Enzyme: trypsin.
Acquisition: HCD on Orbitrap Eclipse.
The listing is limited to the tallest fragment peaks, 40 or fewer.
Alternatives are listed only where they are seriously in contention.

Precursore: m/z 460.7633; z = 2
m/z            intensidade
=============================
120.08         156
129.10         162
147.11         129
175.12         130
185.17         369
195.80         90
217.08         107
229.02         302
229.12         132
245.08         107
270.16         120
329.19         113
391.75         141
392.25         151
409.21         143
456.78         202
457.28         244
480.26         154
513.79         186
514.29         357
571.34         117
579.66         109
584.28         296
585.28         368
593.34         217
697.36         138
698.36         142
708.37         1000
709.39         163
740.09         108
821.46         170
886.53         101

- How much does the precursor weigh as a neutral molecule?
  919.512 Da, calculated as (m/z − 1.00728) × 2.

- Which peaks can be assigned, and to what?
  120.08 = F immonium | 175.12 = y1 | 185.17 = a2 | 409.21 = y3 | 480.26 = y4 | 593.34 = y5 | 708.37 = y6 | 821.46 = y7

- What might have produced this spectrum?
  VIDLAFSR (prob. 99%)